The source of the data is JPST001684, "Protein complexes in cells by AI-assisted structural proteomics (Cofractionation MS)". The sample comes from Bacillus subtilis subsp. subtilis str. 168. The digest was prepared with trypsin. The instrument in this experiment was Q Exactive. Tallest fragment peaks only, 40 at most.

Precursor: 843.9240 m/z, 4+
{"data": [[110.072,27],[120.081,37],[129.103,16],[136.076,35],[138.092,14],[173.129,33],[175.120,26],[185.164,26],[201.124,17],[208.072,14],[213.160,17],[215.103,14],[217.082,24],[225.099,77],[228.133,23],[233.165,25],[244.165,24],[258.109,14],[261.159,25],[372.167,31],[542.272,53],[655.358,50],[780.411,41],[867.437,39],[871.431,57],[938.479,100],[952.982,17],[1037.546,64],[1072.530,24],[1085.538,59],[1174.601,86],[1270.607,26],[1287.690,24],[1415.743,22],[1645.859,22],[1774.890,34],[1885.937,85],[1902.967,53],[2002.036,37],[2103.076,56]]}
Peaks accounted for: y1+ +R at 175.120; y6+ at 780.411; y7+ +S at 867.437; y8+ +A at 938.479; y9+ +V at 1037.546; y10+ +H at 1174.601; y11+ +L at 1287.690; y12+ +Q at 1415.743; y14+ +MV at 1645.859; y15+ +E at 1774.890; y16+ +Q at 1902.967; y17+ +V at 2002.036; y18+ +T at 2103.076; b2+ +SH at 225.099; b3+ +F at 372.167; b5+ +GL at 542.272; b6+ +I at 655.358; b8+ +TD at 871.431; b10+ +VD at 1085.538; b12+ +NA at 1270.607; y16-NH3+ at 1885.937; internal TV-CO at 173.129; internal TV at 201.124; internal DV at 215.103; internal TD at 217.082; internal VQ at 228.133; internal QE at 258.109; immonium H at 110.072; immonium F at 120.081; immonium Y at 136.076
Best candidate: SHFGLITDVDNATVQEMVQLHVASPYMLTR
Estimated confidence: 99%
Calculated mass: 3371.6642 Da; Bond coverage: 19 of 29; Protein's organism: Bacillus subtilis; Residues whose order the peaks leave open: S1-H2, G4-L5, T7-D8, V9-D10, N11-A12, M17-V18, P25-T29